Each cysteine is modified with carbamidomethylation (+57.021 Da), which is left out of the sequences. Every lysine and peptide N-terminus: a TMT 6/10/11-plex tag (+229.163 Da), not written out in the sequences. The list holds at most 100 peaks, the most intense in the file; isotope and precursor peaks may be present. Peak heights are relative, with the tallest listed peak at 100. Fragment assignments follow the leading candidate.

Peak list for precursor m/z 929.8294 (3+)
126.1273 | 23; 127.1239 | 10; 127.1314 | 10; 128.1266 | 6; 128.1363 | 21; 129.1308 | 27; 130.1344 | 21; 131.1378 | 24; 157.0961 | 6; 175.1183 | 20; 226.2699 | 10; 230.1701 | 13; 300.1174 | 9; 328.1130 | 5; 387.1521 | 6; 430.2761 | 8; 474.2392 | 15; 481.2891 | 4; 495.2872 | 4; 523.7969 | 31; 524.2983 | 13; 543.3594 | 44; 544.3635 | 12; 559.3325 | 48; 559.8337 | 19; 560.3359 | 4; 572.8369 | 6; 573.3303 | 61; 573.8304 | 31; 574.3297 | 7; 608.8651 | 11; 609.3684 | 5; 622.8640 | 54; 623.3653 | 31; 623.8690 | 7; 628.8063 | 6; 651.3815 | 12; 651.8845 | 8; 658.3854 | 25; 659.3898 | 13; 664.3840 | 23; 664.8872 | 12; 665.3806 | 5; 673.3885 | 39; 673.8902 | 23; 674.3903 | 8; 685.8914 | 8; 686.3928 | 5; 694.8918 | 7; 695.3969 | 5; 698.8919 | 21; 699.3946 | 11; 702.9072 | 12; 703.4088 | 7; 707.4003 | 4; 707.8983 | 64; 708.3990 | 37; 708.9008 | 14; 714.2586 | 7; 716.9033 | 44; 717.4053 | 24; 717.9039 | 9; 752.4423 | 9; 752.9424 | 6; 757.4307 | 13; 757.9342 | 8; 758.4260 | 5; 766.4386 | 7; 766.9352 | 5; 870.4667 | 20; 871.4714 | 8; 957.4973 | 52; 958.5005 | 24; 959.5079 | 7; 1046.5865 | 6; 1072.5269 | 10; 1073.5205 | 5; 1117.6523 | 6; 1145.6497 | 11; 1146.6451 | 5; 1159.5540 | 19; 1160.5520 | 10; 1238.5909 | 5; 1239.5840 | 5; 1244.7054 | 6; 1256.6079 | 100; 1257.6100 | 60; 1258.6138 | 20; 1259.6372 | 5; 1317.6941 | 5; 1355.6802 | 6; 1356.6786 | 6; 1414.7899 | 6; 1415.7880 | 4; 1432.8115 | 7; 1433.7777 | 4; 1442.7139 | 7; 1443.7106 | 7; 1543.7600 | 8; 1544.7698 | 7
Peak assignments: {"126.1273": "reporter", "127.1239": "reporter", "127.1314": "reporter", "128.1266": "reporter", "128.1363": "reporter", "129.1308": "reporter", "130.1344": "reporter", "131.1378": "reporter", "157.0961": "int GV", "175.1183": "y(1)", "230.1701": "cleaved tag", "300.1174": "int PSD", "328.1130": "int PDD", "387.1521": "int PSDS", "430.2761": "y(4)", "474.2392": "b(2)", "495.2872": "b(5)++", "523.7969": "b(6)++", "524.2983": "b(6)++ M+1", "543.3594": "y(5)", "544.3635": "y(5) M+1", "573.3303": "b(7)++", "573.8304": "b(7)++ M+1", "574.3297": "b(7)++ M+2", "622.8640": "b(8)++", "623.3653": "b(8)++ M+1", "623.8690": "b(8)++ M+2", "628.8063": "y(12)++", "658.3854": "y(6)", "659.3898": "y(6) M+1", "664.3840": "b(9)-H2O++", "664.8872": "b(9)-H2O++ M+1", "673.3885": "b(9)++", "673.8902": "b(9)++ M+1", "674.3903": "b(9)++ M+2", "707.8983": "b(10)-H2O++", "708.3990": "b(10)-H2O++ M+1", "708.9008": "b(10)-H2O++ M+2", "716.9033": "b(10)++", "717.4053": "b(10)++ M+1", "717.9039": "b(10)++ M+2", "757.4307": "b(11)-H2O++", "757.9342": "b(11)-H2O++ M+1", "766.4386": "b(11)++", "766.9352": "b(11)++ M+1", "870.4667": "y(8)", "871.4714": "y(8) M+1", "957.4973": "y(9)", "958.5005": "y(9) M+1", "959.5079": "y(9) M+2", "1046.5865": "b(6)", "1072.5269": "y(10)", "1117.6523": "a(7)", "1145.6497": "b(7)", "1146.6451": "b(7) M+1", "1159.5540": "y(11)", "1160.5520": "y(11) M+1", "1238.5909": "y(12)-H2O", "1239.5840": "y(12)-H2O M+1", "1256.6079": "y(12)", "1257.6100": "y(12) M+1", "1258.6138": "y(12) M+2", "1355.6802": "y(13)", "1356.6786": "y(13) M+1", "1414.7899": "b(10)-H2O", "1415.7880": "b(10)-H2O M+1", "1432.8115": "b(10)", "1442.7139": "y(14)", "1443.7106": "y(14) M+1", "1543.7600": "y(15)", "1544.7698": "y(15) M+1"}
Interpretation: EDKGTGVVTSVPSDSPDDIAALR, probability 99%
Calculated monoisotopic mass: 2786.4704 Da | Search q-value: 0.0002 | Organism: Homo sapiens | Observed mass: 2786.466 Da | Order not fixed by the main ion series: E1-D2, K3-T5, P16-D17, A20-L22

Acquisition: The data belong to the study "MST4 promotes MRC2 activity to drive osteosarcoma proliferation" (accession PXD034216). Sample source (organism): Homo sapiens. Conditions of this sample: strain: SaOS-2; material: osteosarcoma cells; tmt mix: MST4 overexpression and empty vector control, three replicates each. The protease used was trypsin. Precursors were fragmented using HCD; instrument: Orbitrap Fusion.